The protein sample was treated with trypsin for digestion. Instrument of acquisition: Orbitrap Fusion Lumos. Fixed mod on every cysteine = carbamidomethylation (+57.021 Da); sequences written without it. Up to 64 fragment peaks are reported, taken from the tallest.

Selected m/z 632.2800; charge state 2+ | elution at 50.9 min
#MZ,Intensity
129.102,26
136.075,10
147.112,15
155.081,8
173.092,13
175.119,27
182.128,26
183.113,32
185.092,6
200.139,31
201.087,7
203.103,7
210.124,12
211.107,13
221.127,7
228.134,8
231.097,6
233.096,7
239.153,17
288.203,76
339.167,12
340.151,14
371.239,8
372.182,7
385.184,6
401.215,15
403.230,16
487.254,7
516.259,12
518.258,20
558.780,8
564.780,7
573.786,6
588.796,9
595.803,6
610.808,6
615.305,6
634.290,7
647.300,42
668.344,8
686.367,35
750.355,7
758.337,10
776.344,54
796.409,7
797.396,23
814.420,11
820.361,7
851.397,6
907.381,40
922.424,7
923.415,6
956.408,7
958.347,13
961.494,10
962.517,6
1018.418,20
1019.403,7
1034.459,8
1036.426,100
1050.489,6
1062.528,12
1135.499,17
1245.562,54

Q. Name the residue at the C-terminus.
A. Arginine, R.

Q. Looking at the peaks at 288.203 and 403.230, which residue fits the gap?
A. Gap of 115.027 observed, consistent with residue mass 115.027 for aspartate (D).

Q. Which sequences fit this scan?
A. QVEMEEDDLR
How sure: 99%
Next best: none

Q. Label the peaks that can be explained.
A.
y1	175.119
a2	200.139
b2-H2O	210.124
b2-NH3	211.107
b2	228.134
y2	288.203
b3-H2O	339.167
b3-NH3	340.151
y3	403.230
y4	518.258
y5	647.300
y6-H2O	758.337
y6	776.344
y7	907.381
b8-H2O	958.347
y8-H2O	1018.418
y8-NH3	1019.403
y8	1036.426
y9	1135.499

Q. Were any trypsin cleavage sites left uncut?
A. The peptide contains none.